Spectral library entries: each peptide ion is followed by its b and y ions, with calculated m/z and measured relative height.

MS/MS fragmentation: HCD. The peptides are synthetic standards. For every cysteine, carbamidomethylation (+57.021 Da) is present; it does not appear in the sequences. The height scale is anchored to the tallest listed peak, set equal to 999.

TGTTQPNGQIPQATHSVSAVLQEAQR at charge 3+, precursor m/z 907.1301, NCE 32
175.119,403 [y1] / 252.132,29 [y4(2+)] / 260.124,193 [b3] / 303.178,47 [y2] / 374.215,79 [y3] / 422.238,11 [y7(2+)] /
489.230,158 [b5] / 586.283,17 [b6] / 631.316,74 [y5] / 662.852,34 [y12(2+)] / 713.376,41 [y13(2+)] / 744.400,160 [y6] /
748.894,15 [y14(2+)] / 843.468,171 [y7] / 861.450,999 [y16(2+)] / 914.505,37 [y8] / 988.495,63 [b20(2+)] / 1001.537,290 [y9] /
1010.532,487 [y19(2+)] / 1095.543,22 [b11] / 1100.606,253 [y10] / 1173.588,19 [b23(2+)] / 1187.638,215 [y11] / 1324.697,160 [y12] /
1425.745,36 [y13] / 1624.840,21 [y15] / 1721.893,298 [y16]

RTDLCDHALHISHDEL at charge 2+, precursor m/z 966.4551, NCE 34
373.183,345 [b3] / 485.214,442 [b8(2+)] / 513.230,467 [y4] / 541.756,198 [b9(2+)] / 600.262,586 [y5] / 610.285,549 [b10(2+)] /
710.344,150 [b12(2+)] / 713.346,192 [y6] / 761.325,999 [b6] / 836.386,513 [b14(2+)] / 850.405,211 [y7] / 898.384,157 [b7] /
900.908,239 [b15(2+)] / 969.421,166 [b8] / 1082.505,736 [b9] / 1171.585,238 [y10] / 1219.564,580 [b10] / 1332.648,742 [b11]

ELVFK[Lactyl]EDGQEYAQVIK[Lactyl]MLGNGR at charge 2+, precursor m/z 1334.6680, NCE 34
175.119,497 [y1] / 232.140,259 [y2] / 243.134,583 [b2] / 342.202,390 [b3] / 346.183,128 [y3] / 403.205,902 [y4] /
516.289,480 [y5] / 647.329,838 [y6] / 689.387,141 [b5] / 847.445,999 [y7] / 960.530,574 [y8] / 1059.598,380 [y9] /
1187.656,321 [y10] / 1258.694,582 [y11] / 1421.757,606 [y12] / 1550.800,216 [y13] / 1735.880,183 [y15] / 1850.906,173 [y16] /
1979.949,154 [y17]

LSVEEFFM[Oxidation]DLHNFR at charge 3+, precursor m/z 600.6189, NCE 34
175.119,607 [y1] / 201.123,999 [b2] / 287.148,128 [y4(2+)] / 322.187,254 [y2] / 436.230,551 [y3] / 548.256,400 [y8(2+)] /
573.289,887 [y4] / 621.790,272 [y9(2+)] / 686.311,218 [y10(2+)] / 686.373,485 [y5] / 750.832,126 [y11(2+)] / 801.400,799 [y6] /
948.436,331 [y7] / 1095.504,419 [y8] / 1242.572,201 [y9]

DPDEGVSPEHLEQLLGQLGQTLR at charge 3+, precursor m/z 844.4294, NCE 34
175.119,230 [y1] / 213.087,268 [b2] / 288.203,34 [y2] / 328.114,339 [b3] / 389.251,68 [y3] / 457.157,135 [b4] /
514.178,180 [b5] / 517.309,56 [y4] / 532.220,40 [b10(2+)] / 574.331,375 [y5] / 613.246,173 [b6] / 653.283,42 [b12(2+)] /
687.415,285 [y6] / 700.278,87 [b7] / 717.313,118 [b13(2+)] / 773.855,37 [b14(2+)] / 803.457,79 [y14(2+)] / 815.473,130 [y7] /
872.495,999 [y8] / 916.505,179 [y16(2+)] / 960.021,121 [y17(2+)] / 985.579,453 [y9] / 1038.066,99 [y19(2+)] / 1063.433,26 [b10] /
1098.663,197 [y10] / 1102.587,28 [y20(2+)] / 1160.101,93 [y21(2+)] / 1226.722,180 [y11] / 1305.559,55 [b12] / 1355.764,221 [y12] /
1433.618,56 [b13] / 1468.848,144 [y13] / 1546.702,32 [b14] / 1605.907,44 [y14]

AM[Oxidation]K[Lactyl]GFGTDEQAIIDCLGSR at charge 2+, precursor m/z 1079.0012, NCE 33
175.119,810 [y1] / 219.080,445 [b2] / 262.151,263 [y2] / 319.172,999 [y3] / 419.196,865 [b3] / 432.257,485 [y4] /
476.217,517 [b4] / 623.286,244 [b5] / 1534.717,897 [y14] / 1738.807,957 [y16]